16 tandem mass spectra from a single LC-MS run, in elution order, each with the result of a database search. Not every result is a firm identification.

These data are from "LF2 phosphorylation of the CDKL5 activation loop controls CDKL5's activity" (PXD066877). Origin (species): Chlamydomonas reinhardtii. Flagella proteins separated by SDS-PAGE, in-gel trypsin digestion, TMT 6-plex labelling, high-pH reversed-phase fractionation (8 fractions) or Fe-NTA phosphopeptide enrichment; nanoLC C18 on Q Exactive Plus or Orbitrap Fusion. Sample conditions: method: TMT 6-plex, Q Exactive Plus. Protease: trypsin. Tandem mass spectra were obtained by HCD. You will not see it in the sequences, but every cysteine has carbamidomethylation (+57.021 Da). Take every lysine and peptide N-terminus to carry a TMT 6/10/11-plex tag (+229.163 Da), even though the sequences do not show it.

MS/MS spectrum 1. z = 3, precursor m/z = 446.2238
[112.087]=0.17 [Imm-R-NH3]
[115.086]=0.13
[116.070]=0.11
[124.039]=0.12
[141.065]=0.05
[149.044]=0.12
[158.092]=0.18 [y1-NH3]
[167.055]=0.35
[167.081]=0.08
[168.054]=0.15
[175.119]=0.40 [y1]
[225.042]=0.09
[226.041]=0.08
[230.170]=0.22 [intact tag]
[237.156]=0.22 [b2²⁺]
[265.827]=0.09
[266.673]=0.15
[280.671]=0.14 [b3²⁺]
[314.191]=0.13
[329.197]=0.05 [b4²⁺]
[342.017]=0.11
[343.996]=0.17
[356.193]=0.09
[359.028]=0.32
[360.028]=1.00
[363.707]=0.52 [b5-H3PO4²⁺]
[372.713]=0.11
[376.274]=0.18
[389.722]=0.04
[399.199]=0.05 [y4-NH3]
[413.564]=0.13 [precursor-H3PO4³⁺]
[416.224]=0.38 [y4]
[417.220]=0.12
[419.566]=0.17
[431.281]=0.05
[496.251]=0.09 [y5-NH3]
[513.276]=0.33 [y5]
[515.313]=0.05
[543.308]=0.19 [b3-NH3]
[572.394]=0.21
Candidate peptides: {"SRSPS[+79.9663]PPGSR": "highly likely, 90%"}

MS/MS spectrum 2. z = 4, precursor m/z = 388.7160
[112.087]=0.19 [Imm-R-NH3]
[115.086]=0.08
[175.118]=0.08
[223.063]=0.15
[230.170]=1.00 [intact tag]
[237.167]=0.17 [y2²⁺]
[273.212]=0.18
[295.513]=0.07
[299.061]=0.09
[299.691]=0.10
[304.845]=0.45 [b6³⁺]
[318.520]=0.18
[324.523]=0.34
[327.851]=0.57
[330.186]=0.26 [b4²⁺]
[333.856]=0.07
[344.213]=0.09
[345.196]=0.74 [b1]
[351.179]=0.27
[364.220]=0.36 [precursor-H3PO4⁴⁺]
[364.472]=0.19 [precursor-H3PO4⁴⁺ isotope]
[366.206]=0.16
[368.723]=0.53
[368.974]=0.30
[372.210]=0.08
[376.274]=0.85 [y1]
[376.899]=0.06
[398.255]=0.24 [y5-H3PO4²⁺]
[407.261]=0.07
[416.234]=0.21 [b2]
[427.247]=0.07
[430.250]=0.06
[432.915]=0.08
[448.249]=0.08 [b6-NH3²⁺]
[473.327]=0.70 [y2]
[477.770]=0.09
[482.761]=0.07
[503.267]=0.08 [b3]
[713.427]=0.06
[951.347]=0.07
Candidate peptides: {"DASRPRS[+79.9663]PK": "highly likely, 95%"}

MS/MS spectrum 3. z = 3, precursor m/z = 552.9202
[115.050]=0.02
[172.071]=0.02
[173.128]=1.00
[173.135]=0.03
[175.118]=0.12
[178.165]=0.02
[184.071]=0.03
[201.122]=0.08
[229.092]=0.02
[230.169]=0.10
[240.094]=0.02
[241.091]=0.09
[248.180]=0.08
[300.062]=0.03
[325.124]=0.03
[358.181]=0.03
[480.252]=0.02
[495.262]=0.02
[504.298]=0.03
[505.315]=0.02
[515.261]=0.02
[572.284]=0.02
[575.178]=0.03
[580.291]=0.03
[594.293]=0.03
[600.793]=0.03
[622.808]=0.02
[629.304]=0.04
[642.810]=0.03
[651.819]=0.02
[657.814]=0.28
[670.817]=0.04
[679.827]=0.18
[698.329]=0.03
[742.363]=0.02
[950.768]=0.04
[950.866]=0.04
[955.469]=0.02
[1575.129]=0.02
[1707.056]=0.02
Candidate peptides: unidentified

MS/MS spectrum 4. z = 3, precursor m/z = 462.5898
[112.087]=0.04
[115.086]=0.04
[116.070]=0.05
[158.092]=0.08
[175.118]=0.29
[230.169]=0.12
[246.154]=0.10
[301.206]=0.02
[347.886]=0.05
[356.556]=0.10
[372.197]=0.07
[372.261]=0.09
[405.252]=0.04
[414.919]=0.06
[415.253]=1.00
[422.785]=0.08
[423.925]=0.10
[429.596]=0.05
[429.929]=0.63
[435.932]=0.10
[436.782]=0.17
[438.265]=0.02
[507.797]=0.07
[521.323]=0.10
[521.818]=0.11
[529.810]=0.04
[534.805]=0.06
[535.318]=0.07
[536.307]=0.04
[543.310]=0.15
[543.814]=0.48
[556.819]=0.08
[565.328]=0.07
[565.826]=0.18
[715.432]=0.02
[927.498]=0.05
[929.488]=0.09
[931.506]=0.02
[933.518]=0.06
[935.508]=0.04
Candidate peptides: no peptide assigned

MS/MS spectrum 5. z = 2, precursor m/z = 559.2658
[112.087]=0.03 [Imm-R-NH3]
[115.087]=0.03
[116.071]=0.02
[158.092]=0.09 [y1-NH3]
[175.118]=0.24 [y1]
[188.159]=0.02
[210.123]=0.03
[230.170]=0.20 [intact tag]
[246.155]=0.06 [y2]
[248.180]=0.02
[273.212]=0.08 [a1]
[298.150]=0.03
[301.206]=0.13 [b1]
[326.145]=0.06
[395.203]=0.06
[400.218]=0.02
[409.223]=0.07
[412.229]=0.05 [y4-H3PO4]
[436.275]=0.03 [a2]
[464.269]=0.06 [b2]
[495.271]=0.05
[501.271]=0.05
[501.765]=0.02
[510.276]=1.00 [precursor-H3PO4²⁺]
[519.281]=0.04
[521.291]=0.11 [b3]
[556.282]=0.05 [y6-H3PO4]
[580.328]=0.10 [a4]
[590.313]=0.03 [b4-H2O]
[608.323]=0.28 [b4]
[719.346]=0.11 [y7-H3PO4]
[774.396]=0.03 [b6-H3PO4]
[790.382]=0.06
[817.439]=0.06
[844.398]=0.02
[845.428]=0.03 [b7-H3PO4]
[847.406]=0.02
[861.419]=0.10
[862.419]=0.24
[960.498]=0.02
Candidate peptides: {"AYGSPS[+79.9663]AR": "more likely than not, 75%", "AYGS[+79.9663]PSAR": "less likely, 20%"}

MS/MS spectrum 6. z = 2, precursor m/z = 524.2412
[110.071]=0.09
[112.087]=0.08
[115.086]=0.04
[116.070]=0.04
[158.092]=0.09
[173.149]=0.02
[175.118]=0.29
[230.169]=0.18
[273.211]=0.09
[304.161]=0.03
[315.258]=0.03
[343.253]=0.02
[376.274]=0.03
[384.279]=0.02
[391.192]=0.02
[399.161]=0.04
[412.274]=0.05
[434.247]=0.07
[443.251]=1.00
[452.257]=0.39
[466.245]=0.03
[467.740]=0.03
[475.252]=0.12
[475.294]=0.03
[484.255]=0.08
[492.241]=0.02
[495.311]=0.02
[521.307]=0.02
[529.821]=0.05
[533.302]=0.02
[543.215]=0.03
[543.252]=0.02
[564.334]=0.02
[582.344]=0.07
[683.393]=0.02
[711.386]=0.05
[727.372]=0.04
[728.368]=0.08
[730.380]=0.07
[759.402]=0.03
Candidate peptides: not identified

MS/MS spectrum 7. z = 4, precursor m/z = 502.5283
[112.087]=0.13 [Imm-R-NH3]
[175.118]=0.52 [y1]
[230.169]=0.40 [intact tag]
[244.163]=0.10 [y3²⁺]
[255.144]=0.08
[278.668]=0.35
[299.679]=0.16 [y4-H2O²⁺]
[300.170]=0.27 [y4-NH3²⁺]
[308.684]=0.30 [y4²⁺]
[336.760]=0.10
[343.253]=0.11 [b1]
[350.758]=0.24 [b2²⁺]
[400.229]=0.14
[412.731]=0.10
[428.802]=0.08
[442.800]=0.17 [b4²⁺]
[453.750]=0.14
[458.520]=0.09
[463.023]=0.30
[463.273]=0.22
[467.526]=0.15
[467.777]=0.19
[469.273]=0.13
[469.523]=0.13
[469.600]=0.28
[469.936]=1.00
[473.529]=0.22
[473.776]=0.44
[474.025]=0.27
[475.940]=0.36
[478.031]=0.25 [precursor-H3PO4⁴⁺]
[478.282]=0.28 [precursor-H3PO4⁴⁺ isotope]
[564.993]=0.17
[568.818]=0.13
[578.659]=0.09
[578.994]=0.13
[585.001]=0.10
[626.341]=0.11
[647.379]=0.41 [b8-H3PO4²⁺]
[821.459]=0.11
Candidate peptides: {"LKPSPS[+79.9663]QDERRR": "more likely than not, 65%", "LKPS[+79.9663]PSQDERRR": "less likely, 10%"}

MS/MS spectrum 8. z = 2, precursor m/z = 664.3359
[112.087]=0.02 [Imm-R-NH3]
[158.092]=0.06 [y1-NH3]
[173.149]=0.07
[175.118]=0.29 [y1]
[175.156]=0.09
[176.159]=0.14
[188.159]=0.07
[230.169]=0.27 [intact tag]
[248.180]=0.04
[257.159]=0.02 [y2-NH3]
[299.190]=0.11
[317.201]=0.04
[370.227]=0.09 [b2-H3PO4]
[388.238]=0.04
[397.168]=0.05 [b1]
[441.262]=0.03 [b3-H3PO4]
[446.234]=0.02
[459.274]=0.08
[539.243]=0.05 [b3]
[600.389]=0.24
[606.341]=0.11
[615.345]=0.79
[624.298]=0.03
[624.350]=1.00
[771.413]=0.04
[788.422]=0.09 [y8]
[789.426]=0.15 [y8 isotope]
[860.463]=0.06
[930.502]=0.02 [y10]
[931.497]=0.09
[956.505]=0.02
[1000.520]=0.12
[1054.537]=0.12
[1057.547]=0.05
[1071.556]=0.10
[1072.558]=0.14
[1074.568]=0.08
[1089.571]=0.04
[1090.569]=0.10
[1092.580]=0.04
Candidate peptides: {"S[+79.9663]AAPSVSGSVR isolated at M+1": "more likely than not, 65%", "S[+79.9663]AASVSGGRAR": "less likely, 5%"}

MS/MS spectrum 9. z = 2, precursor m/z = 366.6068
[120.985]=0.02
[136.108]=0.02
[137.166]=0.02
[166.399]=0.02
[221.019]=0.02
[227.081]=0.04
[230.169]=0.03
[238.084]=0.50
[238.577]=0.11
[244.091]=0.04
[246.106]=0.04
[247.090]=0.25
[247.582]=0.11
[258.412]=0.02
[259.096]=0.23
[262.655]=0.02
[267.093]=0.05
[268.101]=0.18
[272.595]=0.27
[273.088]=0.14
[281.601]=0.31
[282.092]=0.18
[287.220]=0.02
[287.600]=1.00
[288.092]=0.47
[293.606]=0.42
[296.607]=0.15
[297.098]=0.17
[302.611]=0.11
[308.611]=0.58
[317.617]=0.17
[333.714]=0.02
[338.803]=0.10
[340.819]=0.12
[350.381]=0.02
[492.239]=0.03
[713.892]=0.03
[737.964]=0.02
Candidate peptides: unknown

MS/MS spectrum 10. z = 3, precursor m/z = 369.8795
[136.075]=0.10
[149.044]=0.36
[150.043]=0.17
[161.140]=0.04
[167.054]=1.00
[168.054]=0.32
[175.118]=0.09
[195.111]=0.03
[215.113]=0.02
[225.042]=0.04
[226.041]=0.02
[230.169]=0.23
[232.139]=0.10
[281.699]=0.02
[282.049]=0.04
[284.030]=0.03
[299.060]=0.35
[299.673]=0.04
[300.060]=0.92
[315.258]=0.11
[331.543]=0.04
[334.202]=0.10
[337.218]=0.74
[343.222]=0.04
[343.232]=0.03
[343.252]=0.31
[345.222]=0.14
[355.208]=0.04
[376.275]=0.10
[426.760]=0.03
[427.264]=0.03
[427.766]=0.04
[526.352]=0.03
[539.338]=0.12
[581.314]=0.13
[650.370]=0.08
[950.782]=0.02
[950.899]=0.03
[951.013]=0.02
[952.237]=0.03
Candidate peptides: no reliable match

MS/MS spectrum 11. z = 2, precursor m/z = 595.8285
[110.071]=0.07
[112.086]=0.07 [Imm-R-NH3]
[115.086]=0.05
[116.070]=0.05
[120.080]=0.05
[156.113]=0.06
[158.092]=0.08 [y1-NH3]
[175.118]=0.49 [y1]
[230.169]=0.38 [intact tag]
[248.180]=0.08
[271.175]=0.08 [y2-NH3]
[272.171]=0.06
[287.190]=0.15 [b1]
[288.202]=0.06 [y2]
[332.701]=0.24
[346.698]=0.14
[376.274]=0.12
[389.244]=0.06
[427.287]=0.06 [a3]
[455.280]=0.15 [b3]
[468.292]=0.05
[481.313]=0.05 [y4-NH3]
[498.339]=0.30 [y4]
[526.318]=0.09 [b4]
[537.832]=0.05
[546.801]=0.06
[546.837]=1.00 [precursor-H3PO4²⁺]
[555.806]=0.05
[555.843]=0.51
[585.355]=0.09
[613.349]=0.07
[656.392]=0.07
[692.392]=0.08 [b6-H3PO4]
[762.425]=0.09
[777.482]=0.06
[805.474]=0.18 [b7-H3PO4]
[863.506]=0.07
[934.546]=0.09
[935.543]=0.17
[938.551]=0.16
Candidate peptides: {"GPAAS[+79.9663]PIIR": "almost certain, 98%"}

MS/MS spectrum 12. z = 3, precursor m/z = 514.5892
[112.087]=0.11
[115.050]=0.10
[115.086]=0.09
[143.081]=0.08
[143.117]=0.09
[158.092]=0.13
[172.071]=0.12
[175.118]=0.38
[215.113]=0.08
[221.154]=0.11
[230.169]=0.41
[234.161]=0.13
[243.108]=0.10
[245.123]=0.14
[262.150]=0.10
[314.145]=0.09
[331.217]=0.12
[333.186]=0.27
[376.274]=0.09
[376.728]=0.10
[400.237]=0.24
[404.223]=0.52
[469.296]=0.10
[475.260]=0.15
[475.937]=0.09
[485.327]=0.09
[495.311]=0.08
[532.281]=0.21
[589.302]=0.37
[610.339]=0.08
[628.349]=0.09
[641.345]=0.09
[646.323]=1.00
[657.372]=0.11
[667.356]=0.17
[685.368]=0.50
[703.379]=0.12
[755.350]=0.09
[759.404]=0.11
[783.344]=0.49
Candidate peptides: not identified

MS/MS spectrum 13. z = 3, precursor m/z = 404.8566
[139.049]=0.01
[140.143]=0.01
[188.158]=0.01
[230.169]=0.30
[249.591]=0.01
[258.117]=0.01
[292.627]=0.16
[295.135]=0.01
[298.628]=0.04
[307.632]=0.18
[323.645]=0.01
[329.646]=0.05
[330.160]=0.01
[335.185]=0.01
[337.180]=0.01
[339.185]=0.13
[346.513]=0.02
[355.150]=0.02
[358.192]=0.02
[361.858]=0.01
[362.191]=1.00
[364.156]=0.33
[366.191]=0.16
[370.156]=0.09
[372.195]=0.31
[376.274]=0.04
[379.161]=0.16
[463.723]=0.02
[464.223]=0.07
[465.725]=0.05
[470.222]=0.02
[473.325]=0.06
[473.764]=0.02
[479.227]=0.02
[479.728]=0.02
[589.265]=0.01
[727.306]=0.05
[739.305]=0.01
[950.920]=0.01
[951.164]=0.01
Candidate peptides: unassigned

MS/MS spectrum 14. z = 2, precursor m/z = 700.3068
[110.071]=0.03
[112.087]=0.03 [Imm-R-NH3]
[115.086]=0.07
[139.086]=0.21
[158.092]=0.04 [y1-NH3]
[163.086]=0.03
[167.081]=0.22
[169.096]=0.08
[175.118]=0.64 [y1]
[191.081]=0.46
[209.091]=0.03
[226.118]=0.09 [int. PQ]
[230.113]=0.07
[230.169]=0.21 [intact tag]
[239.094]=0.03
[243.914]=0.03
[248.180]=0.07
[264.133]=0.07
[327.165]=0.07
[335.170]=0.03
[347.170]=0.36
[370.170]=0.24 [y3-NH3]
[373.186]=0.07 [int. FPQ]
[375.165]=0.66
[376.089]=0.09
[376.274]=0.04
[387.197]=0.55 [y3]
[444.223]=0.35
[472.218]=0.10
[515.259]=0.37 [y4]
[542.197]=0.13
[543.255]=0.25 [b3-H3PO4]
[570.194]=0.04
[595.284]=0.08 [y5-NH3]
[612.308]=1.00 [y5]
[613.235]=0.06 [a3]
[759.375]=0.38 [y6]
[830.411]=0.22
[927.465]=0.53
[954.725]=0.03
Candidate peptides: {"S[+79.9663]EDFPQPDR": "more likely than not, 70%"}

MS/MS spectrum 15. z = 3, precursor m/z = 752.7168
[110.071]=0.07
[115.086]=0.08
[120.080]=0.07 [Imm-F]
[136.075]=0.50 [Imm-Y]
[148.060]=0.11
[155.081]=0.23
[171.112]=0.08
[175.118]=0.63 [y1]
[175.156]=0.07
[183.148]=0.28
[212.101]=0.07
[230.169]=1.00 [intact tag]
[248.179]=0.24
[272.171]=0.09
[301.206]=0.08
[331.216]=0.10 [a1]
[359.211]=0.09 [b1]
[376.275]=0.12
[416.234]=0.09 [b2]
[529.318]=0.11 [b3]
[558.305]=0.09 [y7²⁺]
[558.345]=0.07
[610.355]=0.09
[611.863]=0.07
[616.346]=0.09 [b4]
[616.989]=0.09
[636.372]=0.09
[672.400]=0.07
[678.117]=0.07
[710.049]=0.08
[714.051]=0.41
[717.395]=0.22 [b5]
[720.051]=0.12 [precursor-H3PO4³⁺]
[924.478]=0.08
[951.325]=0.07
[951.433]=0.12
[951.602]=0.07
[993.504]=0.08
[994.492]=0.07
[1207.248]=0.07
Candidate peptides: {"EGLSTLGSS[+79.9663]GTYKFDR": "less likely, 35%", "EGLSTLGS[+79.9663]SGTYKFDR": "less likely, 25%", "EGLSTLGSSGTY[+79.9663]KFDR": "less likely, 5%"}

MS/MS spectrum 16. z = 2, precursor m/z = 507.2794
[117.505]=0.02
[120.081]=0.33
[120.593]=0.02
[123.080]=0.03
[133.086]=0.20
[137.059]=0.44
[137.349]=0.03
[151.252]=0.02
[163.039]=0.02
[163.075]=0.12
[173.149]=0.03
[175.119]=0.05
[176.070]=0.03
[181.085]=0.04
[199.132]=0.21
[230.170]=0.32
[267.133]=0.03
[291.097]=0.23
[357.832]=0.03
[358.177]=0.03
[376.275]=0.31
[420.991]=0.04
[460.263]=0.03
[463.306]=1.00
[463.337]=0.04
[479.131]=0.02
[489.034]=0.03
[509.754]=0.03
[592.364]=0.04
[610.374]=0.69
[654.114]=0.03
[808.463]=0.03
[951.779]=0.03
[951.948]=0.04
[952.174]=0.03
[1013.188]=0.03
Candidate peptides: none found